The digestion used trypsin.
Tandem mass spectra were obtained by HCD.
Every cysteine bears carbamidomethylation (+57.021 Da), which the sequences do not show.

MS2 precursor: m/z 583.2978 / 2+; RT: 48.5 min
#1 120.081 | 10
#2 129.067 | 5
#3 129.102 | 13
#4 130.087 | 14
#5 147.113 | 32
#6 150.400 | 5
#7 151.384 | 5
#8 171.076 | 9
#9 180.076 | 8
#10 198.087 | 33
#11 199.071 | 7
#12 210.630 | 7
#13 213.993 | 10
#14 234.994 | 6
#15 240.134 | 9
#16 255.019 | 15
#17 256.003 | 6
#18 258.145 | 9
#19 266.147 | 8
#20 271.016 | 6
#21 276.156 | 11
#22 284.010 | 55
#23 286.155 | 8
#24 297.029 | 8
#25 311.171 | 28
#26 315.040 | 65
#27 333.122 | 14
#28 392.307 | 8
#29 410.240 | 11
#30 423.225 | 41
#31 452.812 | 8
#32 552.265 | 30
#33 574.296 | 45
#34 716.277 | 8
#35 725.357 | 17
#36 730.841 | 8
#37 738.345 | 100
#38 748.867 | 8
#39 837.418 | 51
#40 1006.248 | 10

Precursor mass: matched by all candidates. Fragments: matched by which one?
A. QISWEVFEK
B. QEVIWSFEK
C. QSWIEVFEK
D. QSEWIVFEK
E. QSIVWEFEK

E
The b and y ions that match come to 4 for A, 3 for B, 3 for C, 3 for D and 6 for E.

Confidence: very high, 99%
Marked peaks:
| m/z | ion |
|---|---|
| 738.345 | y5+ |
| 837.418 | y6+ |
| 574.296 | p-H2O++ |
| 423.225 | y3+ |
| 198.087 | b2-H2O+ |
| 147.113 | y1+ |
| 552.265 | y4+ |
| 311.171 | b3-H2O+ |
| 725.357 | b6-H2O+ |
| 130.087 | y1-NH3+ |
| 129.102 | y1-H2O+ |
| 410.240 | b4-H2O+ |
| 276.156 | y2+ |
| 120.081 | F immonium |
| 258.145 | y2-H2O+ |
| 286.155 | VW internal |
| 199.071 | b2-NH3+ |